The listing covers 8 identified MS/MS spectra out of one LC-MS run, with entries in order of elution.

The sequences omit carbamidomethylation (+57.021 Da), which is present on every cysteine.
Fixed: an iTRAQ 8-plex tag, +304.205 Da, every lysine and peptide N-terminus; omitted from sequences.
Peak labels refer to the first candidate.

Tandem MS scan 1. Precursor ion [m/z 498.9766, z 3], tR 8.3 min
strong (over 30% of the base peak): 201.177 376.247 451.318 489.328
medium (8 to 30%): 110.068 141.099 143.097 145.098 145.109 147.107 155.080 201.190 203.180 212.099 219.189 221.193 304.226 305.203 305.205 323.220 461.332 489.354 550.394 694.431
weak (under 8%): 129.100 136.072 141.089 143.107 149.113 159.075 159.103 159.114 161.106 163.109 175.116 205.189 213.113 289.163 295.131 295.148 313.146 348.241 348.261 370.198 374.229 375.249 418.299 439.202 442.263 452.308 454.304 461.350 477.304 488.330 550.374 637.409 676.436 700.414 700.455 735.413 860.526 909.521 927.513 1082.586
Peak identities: y1 451.318, y2 550.374, y3 637.409, y4 694.431, y7 909.521, b1 376.247, b2 489.328, b5 700.414, y4-H2O 676.436, b8-H2O 927.513, a2 461.332, internal PG 155.080, internal GT 159.075, internal PGG 212.099, internal PGGT 313.146
Suggested sequence: AIPGGTGSVK (99%)
PTMs: only the fixed ones
Elemental formula: C52[13C]14H115N17[15N]2O19
Error: +3.5 ppm
Explained intensity: 44%
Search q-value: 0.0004
Residues whose order the peaks leave open: none

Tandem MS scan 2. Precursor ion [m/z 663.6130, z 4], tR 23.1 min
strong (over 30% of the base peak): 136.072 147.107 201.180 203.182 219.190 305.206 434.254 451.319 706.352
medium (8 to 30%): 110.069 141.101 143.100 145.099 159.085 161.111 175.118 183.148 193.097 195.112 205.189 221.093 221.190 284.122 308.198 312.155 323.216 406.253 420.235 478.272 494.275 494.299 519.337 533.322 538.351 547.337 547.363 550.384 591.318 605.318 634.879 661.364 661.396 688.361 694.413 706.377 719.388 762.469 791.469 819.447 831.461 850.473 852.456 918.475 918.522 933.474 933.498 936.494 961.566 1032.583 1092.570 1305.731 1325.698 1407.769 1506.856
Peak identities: y1 451.319, y2 550.384, y6 961.566, y9^2+ 634.879, b1 434.254, b2 547.337, b6 936.494, b8 1092.570, b5-H2O 831.461, b6-H2O 918.475, a1 406.253, a2 519.337, internal PAD 284.122, internal PPL 308.198, internal PPLPAD 591.318
Suggested sequence: EINTSSVGYQPPLPADQVK (90%)
PTMs: only the fixed ones
Elemental formula: C104[13C]14H191N29[15N]2O37
Error: -7.5 ppm
Explained intensity: 29%
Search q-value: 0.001
Residues whose order the peaks leave open: N3-S6, V7-G8, Y9-Q10, P11-L13, P14-Q17

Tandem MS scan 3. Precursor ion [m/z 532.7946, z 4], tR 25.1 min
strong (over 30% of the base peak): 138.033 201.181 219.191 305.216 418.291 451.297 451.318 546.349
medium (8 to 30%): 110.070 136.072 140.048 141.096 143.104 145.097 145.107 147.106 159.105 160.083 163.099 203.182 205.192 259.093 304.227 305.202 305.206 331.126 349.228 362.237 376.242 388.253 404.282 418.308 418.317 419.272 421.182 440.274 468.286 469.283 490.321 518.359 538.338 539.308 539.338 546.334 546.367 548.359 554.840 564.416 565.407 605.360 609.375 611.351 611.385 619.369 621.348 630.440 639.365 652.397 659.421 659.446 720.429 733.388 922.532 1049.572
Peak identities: y1 451.318, y3 609.375, y3^2+ 305.202, b1 418.291, b2 546.349, b3 659.446, b7 1049.572, y4-NH3 720.429, a2 518.359
Suggested sequence: LQLMGSDAAEAQASK (90%)
PTMs: only the fixed ones
Elemental formula: C76[13C]14H154N24[15N]2O30S
Error: +1.8 ppm
Explained intensity: 20%
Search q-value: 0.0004
Residues whose order the peaks leave open: M4-D7, A8-Q12, A13-S14

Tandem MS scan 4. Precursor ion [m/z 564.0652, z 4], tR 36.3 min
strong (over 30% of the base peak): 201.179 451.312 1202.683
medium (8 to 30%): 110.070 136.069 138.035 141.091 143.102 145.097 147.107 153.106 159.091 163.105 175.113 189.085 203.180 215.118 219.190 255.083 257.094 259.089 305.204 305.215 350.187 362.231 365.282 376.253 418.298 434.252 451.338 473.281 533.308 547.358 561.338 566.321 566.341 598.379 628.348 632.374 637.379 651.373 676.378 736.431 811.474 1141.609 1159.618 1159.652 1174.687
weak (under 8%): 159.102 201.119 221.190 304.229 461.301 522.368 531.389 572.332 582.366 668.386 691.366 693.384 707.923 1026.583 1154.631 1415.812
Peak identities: y1 451.312, y2 566.341, b1 418.298, b3 676.378, b5^2+ 473.281, b7 1202.683, b8^2+ 651.373, b9^2+ 707.923, b10^2+ 736.431, whole tag 305.215
Suggested sequence: LEELREQVLGSEDK (99%)
PTMs: only the fixed ones
Elemental formula: C83[13C]14H165N25[15N]2O33
Error: -6.9 ppm
Explained intensity: 28%
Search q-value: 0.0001
Residues whose order the peaks leave open: L4-R5, E6-Q7, S11-E12

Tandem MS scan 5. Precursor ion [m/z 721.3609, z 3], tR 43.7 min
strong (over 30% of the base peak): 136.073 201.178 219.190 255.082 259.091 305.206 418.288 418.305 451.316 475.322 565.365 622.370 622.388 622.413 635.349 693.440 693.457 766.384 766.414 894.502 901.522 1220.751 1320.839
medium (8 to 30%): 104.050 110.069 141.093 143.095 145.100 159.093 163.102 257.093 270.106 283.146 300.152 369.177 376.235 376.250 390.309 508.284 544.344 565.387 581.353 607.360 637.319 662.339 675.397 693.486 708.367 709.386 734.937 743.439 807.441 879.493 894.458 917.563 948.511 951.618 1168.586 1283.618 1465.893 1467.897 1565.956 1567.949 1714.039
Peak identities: y4 508.284, y5 637.319, y6 708.367, y7 807.441, y8 894.458, y12 1283.618, b1 376.250, b2 475.322, b3 635.349, b4 766.384, b6-H2O 948.511, a3 607.360, M immonium 104.050
Suggested sequence: AVCMISNSTSVAEVFSR (99%)
PTMs: only the fixed ones
Elemental formula: C84[13C]7H152N25[15N]O30S2
Error: -9.5 ppm
Explained intensity: 16%
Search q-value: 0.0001
Residues whose order the peaks leave open: S6-T9, V14-R17

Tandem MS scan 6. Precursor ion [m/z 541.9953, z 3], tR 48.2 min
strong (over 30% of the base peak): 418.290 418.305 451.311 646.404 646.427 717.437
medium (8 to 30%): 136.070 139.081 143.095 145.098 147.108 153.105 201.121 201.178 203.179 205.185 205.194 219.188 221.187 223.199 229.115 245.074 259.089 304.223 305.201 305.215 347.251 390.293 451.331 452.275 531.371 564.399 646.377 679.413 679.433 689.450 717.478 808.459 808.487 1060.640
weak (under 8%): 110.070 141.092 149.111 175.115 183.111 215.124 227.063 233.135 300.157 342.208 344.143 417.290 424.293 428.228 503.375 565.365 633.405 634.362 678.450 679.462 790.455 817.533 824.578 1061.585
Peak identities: y1 451.311, y2 564.399, y3 679.433, y4 808.459, b1 418.290, b2 531.371, b3 646.404, b4 717.437, y4-H2O 790.455, a1 390.293, a2 503.375, internal VED 344.143
Suggested sequence: LLDAVEDLK (99%)
PTMs: only the fixed ones
Elemental formula: C59[13C]14H126N16[15N]2O22
Error: -3.9 ppm
Explained intensity: 38%
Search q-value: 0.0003
Residues whose order the peaks leave open: none

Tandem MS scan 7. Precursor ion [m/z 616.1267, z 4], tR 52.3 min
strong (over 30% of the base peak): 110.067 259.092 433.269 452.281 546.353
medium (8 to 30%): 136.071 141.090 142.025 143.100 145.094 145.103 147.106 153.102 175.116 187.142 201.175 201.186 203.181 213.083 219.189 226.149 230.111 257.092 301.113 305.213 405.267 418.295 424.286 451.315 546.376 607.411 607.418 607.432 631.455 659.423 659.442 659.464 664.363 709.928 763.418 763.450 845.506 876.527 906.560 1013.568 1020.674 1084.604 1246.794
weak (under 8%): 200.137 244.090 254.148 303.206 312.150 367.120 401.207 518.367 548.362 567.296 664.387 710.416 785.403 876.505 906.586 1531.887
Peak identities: y1 175.116, y2 607.418, y5 906.560, y8 1246.794, y10^2+ 709.928, y11 1531.887, y13^2+ 845.506, b1 433.269, b2 546.353, b3 659.442, a2 518.367, a3 631.455, internal GDQ 301.113, whole tag 305.213
Suggested sequence: QLLIGTIGDQVLALDKR (99%)
PTMs: only the fixed ones
Elemental formula: C96[13C]14H193N29[15N]2O31
Error: -4.6 ppm
Explained intensity: 32%
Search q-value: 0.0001
Residues whose order the peaks leave open: G5-T6, G8-D9, Q10-L12, A13-D15

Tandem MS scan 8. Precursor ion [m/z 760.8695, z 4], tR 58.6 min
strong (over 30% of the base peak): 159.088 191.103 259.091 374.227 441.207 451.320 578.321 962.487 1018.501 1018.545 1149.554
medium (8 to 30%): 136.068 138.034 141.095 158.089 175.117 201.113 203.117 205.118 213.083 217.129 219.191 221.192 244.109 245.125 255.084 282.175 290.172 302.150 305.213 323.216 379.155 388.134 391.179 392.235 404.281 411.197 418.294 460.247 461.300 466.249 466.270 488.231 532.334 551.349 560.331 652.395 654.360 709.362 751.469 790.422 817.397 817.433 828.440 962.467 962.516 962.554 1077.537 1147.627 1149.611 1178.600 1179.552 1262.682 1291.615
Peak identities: y1 175.117, y3^2+ 205.118, y4 466.249, y9 962.487, y12 1291.615, b1 392.235, b2 578.321, b6 1018.501, b7 1149.554, y1-NH3 158.089, whole tag 305.213
Suggested sequence: SWPDLDMLPFGWLTDPGVNEGPHR (90%)
PTMs: only the fixed ones
Elemental formula: C132[13C]7H202N35[15N]O39S
Error: -12.1 ppm
Explained intensity: 23%
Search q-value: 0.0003
Residues whose order the peaks leave open: P3-D6, L8-W12, L13-D15, P16-E20, P22-H23

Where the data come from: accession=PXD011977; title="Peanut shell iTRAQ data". Sample organism: Arachis hypogaea. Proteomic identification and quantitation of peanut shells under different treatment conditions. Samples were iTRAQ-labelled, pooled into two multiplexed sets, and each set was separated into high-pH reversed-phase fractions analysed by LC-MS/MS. Sample details: run type: fraction series; material: shell; extract: high-pH reversed-phase peptide fraction; itraq channels: mixed treatment conditions. The sample was digested using trypsin. What were the spectra measured on? TripleTOF 5600.